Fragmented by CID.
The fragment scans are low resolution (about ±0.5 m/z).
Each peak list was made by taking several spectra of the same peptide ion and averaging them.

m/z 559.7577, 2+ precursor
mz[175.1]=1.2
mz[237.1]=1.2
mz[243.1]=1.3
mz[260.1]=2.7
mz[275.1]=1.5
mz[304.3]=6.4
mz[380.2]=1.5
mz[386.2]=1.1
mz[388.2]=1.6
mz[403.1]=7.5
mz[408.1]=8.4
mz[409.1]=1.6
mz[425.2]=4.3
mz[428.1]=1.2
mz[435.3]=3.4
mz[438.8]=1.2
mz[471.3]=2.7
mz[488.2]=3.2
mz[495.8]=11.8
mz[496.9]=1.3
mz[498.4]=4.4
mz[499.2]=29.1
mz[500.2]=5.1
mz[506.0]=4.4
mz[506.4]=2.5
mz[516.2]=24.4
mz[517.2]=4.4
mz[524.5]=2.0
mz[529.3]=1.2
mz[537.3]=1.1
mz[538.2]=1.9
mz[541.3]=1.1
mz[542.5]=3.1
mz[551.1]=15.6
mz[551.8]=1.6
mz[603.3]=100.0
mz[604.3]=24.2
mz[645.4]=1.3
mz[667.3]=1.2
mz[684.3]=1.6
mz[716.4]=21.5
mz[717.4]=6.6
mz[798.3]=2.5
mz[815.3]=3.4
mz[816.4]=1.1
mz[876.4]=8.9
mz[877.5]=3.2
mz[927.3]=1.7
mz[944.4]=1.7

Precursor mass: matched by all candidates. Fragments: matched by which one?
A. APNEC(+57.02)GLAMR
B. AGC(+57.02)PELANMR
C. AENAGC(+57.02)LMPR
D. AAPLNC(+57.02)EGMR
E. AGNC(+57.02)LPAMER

Answer: E
Ion matches (b and y): 3 for A, 6 for B, 8 for C, 3 for D and 16 for E.

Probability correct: 0.99
What each peak is: 175.1 [y1]; 304.3 [y2]; 435.3 [y3]; 506.4 [y4]; 603.3 [y5]; 716.4 [y6]; 876.4 [y7]; 495.8 [y8++]; 403.1 [b4]; 516.2 [b5]; 684.3 [b7]; 815.3 [b8]; 944.4 [b9]; 499.2 [b5-NH3]; 798.3 [b8-NH3]; 500.2 [b5-NH3 iso1]; 517.2 [b5 iso1]; 604.3 [y5 iso1]; 717.4 [y6 iso1]; 816.4 [b8 iso1]; 877.5 [y7 iso1]